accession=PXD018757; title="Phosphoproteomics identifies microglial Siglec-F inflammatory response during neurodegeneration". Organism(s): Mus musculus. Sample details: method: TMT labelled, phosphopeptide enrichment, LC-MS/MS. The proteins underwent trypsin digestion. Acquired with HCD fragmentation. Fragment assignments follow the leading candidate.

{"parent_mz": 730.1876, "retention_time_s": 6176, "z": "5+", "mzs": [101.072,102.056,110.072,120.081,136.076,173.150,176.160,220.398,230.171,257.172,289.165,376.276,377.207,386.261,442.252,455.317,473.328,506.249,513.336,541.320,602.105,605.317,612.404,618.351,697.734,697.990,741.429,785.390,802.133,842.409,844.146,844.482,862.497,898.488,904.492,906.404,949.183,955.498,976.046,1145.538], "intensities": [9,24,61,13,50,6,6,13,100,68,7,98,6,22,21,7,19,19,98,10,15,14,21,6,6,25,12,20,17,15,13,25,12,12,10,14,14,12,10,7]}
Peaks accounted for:
y1: 376.276
y2: 513.336
y2 2+: 257.172
y3: 612.404
y5: 862.497
y8 2+: 741.429
y11 3+: 618.351
y14 3+: 802.133
b1: 377.207
b2: 506.249
b3: 605.317
b6: 906.404
y5-H2O: 844.482
b2-CH4SO: 442.252
b3-CH4SO: 541.320
b5-CH4SO: 785.390
b6-CH4SO: 842.409
b7-CH4SO: 955.498
b9-H3PO4: 1145.538
internal PK[+229.1629]: 455.317
Imm-E: 102.056
Imm-H: 110.072
Imm-F: 120.081
Imm-Y: 136.076
whole tag: 230.171
Putative IDs:
1) [+229.1629]-M[+15.9949]EVEDGLGS[+79.9663]PK[+229.1629]PEEIK[+229.1629]DFSYVHK[+229.1629]	0.98
Modified residues: a TMT 6/10/11-plex tag on the N-terminus, oxidation on M1, phosphorylation on S9, a TMT 6/10/11-plex tag on K11, a TMT 6/10/11-plex tag on K16 and a TMT 6/10/11-plex tag on K23
Calculated mass: 3645.8813 Da
Mass error: +5.6 ppm
Bond coverage: 11 of 22
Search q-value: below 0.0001
Observed mass: 3645.902 Da
Order not shown by the fragments: E4-G6, L7-S9, P10-P12, E13-I15, K16-F18, S19-Y20